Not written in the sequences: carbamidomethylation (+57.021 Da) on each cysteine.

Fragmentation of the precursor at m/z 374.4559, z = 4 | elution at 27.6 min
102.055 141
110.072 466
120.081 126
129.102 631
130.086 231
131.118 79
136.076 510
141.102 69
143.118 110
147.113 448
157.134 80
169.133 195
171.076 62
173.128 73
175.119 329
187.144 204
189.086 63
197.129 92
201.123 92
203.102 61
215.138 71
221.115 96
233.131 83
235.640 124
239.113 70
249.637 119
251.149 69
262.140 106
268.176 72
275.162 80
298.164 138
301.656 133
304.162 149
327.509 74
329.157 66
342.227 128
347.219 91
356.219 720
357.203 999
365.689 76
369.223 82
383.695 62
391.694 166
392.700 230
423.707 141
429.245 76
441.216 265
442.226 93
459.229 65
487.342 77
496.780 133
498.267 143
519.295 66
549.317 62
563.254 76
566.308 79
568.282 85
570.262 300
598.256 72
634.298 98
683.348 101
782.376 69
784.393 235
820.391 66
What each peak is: 102.055 -> imm E | 110.072 -> imm H | 175.119 -> y1+ | 221.115 -> y3++ | 249.637 -> b4-NH3++ | 262.140 -> y6+++ | 268.176 -> b2-NH3+ | 298.164 -> b5-NH3++ | 304.162 -> y2+ | 327.509 -> y8+++ | 369.223 -> b3-NH3+ | 383.695 -> y6-H2O++ | 392.700 -> y6++ | 441.216 -> y3+ | 498.267 -> b4-NH3+ | 570.262 -> y4+ | 683.348 -> y5+ | 784.393 -> y6+
Peptide: KRTEPVTLEHER
Confidence: 99%
Chemical formula: C63H107N21O21
Monoisotopic mass: 1493.7950 Da
Precursor error: -0.4 ppm
Bond coverage: 7 of 11
Source protein: Lysophosphatidylserine lipase ABHD12 (Abhd12, Q99LR1)
Position in protein: 3-14
Protein's organism: Mus musculus
Observed mass: 1493.794 Da
Order not fixed by the main ion series: K1-E4, P5-V6

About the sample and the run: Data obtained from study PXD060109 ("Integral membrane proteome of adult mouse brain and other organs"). The sample material stems from Mus musculus. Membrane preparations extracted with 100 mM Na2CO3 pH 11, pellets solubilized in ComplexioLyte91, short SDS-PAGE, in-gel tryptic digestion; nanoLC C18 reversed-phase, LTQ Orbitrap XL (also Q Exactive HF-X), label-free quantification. Sample details: genotype: wild type; material: kidney; extract: integral membrane fraction (carbonate-extracted); time: adult. Digestion: trypsin.